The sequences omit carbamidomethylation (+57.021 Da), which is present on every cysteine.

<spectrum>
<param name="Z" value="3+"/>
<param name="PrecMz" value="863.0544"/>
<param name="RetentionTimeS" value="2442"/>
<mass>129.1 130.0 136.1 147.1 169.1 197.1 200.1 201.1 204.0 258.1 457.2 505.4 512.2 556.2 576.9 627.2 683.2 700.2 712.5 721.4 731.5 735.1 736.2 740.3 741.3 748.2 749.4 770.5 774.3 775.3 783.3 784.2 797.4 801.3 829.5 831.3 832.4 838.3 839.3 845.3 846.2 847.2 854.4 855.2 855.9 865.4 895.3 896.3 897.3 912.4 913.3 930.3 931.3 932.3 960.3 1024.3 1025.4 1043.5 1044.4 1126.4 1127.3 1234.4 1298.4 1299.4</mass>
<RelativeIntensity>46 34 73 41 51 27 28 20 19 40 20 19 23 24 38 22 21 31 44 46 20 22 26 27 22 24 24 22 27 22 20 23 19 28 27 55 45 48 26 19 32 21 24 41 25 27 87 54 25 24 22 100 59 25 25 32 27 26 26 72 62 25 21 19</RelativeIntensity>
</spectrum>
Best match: KQEEGQTEPVYGGCEGPNAM[+15.9949]YVK
Match confidence: 0.99
Elemental formula: C109H167N29O40S2
Mass error: +1.8 ppm
Matched intensity: 51%
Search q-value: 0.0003
Protein match: Elongin-C (A0A913XKJ3)
Species: Exaiptasia diaphana
Residues the ladder does not order: K1-E4, G5-Q6, P9-V10, G12-C14, M20-V22
Fragment annotation: b2 2+ or y1-H2O (129.1), immonium Y (136.1), y1 (147.1), b4 2+ (258.1), y4 (556.2), y5 (627.2), b6-NH3 (683.2), b6 (700.2), y13 2+ (731.5), y6 (741.3), b7-H2O (783.3), b7-NH3 (784.2), b7 (801.3), y15 2+ (829.5), y7 (838.3), y7 iso1 (839.3), y8 (895.3), y8 iso1 (896.3), b8-H2O (912.4), b8 (930.3), b8 iso1 (931.3), y9 (1024.3), y9 iso1 (1025.4), b10 (1126.4), b10 iso1 (1127.3), y12 (1298.4), y12 iso1 (1299.4)

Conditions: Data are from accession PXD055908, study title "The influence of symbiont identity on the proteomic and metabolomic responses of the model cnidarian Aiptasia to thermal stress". The biological source of the sample is Exaiptasia diaphana. Sample details: material: host tissue fraction (symbionts removed). Proteolysis was carried out with trypsin. Measured on Orbitrap Fusion Lumos (HCD). MS2 resolution: low (0.5 m/z tolerance).